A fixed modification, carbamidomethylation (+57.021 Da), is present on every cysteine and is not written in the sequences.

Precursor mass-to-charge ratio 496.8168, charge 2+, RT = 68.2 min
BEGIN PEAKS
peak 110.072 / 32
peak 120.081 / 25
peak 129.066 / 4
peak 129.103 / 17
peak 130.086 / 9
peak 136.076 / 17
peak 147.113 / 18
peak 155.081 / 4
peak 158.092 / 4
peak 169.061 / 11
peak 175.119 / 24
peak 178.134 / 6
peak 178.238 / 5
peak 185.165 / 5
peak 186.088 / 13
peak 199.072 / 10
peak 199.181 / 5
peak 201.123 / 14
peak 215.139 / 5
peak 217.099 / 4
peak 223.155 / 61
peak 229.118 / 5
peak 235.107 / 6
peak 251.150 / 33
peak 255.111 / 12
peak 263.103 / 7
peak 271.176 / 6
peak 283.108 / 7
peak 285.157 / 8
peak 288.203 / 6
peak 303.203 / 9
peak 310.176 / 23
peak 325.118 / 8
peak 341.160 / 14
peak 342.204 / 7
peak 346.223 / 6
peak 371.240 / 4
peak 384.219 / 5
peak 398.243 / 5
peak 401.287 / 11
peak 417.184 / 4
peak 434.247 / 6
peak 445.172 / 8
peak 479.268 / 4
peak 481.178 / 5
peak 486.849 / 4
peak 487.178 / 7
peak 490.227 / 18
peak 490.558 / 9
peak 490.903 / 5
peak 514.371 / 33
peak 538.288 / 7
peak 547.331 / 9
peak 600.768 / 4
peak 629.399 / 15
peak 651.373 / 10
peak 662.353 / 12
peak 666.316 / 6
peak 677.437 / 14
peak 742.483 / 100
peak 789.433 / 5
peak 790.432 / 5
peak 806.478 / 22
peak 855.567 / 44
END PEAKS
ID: HIIDLILR - 99%
Mods: none; Elemental formula: C46H81N13O11; Intensity explained: 48%; Backbone bonds with an ion: 7 of 7; Order not shown by the fragments: none
Fragment ions: {"110.072": "immonium H", "158.092": "y1-NH3+", "175.119": "y1+", "201.123": "internal ID-CO", "223.155": "a2+", "229.118": "internal ID", "251.150": "b2+", "271.176": "y2-NH3+", "288.203": "y2+", "342.204": "internal IID", "346.223": "b3-H2O+", "401.287": "y3+", "514.371": "y4+", "629.399": "y5+", "742.483": "y6+", "855.567": "y7+"}

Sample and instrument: Sample source (organism): Moorella thermoacetica ATCC 39073. Conditions of this sample: strain: ATCC 39073. Proteolysis: trypsin. Fragmentation was carried out by HCD, with Orbitrap Fusion Lumos as the instrument.